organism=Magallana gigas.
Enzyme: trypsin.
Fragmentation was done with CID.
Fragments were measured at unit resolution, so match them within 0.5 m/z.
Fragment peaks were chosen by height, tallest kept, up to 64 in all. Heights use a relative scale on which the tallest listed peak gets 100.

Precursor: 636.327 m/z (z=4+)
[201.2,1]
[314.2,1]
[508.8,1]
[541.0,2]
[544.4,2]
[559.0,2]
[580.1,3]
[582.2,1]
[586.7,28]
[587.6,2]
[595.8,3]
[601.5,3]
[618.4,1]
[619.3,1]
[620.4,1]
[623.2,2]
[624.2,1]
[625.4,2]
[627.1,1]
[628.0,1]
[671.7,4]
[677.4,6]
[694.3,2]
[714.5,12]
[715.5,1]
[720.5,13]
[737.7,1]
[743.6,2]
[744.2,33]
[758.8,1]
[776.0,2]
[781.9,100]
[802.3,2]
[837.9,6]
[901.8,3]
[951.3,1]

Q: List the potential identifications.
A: SILAEQVQASEEVAAEAEEARRR
Confidence: 0.99

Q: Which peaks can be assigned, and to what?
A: 580.1 y(10) 2+, 802.3 y(14) 2+, 837.9 y(15) 2+ +A, 901.8 y(16) 2+ +Q, 601.5 y(16) 3+, 677.4 y(18) 3+ +QV, 720.5 y(19) 3+ +E, 781.9 y(21) 3+ +LA, 714.5 y(19)-NH3 3+ or y(19)-H2O 3+